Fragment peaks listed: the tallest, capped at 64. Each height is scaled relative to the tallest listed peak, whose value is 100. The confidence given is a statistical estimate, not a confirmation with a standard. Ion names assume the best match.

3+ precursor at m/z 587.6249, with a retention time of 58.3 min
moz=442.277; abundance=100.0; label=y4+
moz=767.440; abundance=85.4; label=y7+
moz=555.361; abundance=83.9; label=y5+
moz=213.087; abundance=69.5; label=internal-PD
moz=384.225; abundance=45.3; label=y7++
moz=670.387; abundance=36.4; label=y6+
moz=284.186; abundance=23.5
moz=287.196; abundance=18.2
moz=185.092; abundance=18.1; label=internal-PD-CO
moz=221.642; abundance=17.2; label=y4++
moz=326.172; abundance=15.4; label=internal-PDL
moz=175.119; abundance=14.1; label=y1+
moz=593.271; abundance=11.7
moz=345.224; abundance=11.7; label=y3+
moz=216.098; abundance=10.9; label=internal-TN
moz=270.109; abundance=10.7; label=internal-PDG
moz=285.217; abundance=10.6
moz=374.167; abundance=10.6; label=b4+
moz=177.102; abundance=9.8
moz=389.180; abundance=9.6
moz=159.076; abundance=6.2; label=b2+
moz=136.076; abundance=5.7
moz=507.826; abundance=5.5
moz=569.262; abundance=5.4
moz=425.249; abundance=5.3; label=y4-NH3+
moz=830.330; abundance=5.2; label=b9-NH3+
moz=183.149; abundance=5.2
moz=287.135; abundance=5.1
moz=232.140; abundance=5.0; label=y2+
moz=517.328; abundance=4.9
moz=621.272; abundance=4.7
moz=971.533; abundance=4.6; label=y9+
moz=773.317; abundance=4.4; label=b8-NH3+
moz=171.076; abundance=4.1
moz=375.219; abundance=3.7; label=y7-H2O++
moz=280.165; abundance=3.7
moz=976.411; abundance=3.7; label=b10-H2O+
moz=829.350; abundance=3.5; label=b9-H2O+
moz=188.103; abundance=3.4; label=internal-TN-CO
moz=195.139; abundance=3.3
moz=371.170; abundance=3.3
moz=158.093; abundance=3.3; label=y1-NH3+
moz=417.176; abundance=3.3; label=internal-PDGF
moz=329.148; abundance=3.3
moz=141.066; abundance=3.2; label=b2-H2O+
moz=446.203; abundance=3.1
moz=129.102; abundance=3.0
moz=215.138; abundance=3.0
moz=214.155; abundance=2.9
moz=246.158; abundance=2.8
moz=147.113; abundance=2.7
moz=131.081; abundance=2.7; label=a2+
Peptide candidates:
* GTNTPDGFGFPDLPLGR (near certain)
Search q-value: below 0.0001

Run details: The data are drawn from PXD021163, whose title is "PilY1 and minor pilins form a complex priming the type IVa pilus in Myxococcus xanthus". The sample was prepared from Myxococcus xanthus DK 1622. Conditions of this sample: strain: DK1622 derivative. Enzymatic digestion was performed using trypsin. Instrument for these spectra: Q Exactive.